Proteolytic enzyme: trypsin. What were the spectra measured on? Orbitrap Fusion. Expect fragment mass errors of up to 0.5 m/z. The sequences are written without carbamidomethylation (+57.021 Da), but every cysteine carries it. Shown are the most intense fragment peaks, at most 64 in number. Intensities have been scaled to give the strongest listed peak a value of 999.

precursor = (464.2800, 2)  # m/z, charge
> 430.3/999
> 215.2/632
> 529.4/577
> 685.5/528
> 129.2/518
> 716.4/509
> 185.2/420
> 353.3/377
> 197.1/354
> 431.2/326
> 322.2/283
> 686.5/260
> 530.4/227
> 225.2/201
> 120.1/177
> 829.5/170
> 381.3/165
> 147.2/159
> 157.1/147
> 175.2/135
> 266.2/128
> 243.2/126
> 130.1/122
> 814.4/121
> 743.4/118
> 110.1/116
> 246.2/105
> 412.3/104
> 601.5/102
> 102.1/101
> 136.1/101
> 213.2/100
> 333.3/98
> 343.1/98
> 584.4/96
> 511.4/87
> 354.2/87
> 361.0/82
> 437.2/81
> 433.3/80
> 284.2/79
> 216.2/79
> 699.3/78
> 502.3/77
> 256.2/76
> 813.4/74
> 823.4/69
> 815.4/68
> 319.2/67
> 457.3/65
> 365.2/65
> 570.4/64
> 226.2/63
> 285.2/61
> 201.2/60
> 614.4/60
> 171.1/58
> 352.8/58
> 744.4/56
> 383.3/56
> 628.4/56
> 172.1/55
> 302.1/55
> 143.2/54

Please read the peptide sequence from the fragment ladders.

The precursor's neutral mass is 926.545 Da, given m/z 464.2800 and charge 2+.

Series: y; read from: C-terminus; start: water plus a proton (19.018):
y1 147.2: +128.2 = K/Q
y2 246.2: +99.0 = V
y3 333.3: +87.1 = S
y4 430.3: +97.0 = P
y5 529.4: +99.1 = V
y6 628.4: +99.0 = V
y7 685.5: +57.1 = G
Final y -> MH+: 242.1 = a gap (could be E + L/I, or K/Q + N, in either order)

The steps fix [gap 242.1]GVVPSV(K/Q), where a mass stands for residues that they leave open.

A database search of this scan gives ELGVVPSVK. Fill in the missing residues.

EL accounts for the 242.1 gap (calc. 242.127).
Total: 926.544 Da calculated, 926.545 Da from the precursor.

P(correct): 99%
Fragment matches:
102.1	a1
129.2	y1-H2O
147.2	y1
215.2	a2
225.2	b2-H2O
243.2	b2
246.2	y2
333.3	y3
381.3	b4-H2O
412.3	y4-H2O
430.3	y4
431.2	y4 13C
511.4	y5-H2O
529.4	y5
530.4	y5 13C
628.4	y6
685.5	y7
686.5	y7 13C